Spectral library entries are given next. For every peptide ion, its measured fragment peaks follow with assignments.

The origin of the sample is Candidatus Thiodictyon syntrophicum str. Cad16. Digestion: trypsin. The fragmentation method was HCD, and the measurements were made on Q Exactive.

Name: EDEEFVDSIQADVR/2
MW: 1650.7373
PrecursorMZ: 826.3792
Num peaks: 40
120.081 22 immonium F
136.076 45
147.113 11
175.119 11 y1
227.066 22 b2-18
233.165 49
241.081 19 int. EE-18
245.077 21 b2
259.093 18 int. EE
261.159 25
274.188 69 y2
279.593 11
304.148 10
306.145 16
313.186 10 int. IQA
356.108 42 b3-18
368.225 13
374.119 15 b3
376.186 16 int. EFV
406.159 12 int. EEF
430.973 10
433.205 14
448.604 10
485.152 11 b4-18
504.982 10
564.303 44
567.900 14
576.854 10
588.264 25
588.310 21 y5
594.361 11
701.393 15 y6
711.158 12
788.429 19 y7
903.450 100 y8
1002.527 77 y9
1149.592 44 y10
1175.645 17
1176.651 19
1232.672 17
Estimated confidence: 0.99